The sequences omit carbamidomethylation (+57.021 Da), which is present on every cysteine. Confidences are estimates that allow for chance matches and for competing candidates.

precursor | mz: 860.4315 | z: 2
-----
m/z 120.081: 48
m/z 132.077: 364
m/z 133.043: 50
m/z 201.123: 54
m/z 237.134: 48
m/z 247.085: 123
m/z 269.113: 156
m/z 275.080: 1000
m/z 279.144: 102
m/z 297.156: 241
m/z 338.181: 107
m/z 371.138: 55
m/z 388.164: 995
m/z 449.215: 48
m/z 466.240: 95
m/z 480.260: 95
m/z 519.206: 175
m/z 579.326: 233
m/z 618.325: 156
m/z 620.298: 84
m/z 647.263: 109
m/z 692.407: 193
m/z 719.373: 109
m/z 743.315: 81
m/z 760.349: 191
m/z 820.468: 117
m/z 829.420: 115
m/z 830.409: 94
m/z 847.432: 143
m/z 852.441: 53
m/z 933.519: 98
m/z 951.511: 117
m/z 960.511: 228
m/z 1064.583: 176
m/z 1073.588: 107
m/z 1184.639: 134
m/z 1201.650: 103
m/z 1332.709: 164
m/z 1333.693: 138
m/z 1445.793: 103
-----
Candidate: NCLMQLIQTHVLSY - 0.99
PTMs: only the fixed ones; Monoisotopic mass: 1718.8484 Da; Precursor error: +0.0 ppm; Matched intensity: 70%; Bond coverage: 10 of 13; Protein match: Nucleolar protein 11 (NOL11, Q9H8H0); Protein positions: 454-467; Organism: Homo sapiens; Neutral mass: 1718.848 Da; Order not fixed by the main ion series: N1-C2, V11-L12, S13-Y14
Ions assigned: 133.04 -> C(cam) immonium | 201.12 -> LS internal | 237.13 -> HV internal | 247.09 -> a2 | 269.11 -> y2 | 275.08 -> b2 | 338.18 -> THV internal | 371.14 -> b3-17 | 388.16 -> b3 | 466.24 -> QTHV internal | 519.21 -> b4 | 618.33 -> y5 | 620.30 -> b10^2 | 647.26 -> b5 | 719.37 -> y6 | 743.32 -> b6-17 | 760.35 -> b6 | 829.42 -> y7-18 | 830.41 -> y7-17 | 847.43 -> y7 | 960.51 -> y8 | 1073.59 -> y9 | 1184.64 -> y10-17 | 1201.65 -> y10 | 1332.71 -> y11 | 1445.79 -> y12

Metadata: The sample was prepared from Homo sapiens. Sample details: strain: K562; treatment: none (nuclear proteome); extract: nuclear extract, FASP digest; method: label-free, SAX fractionation; fraction: SAX pH 3. The fragmentation method was HCD.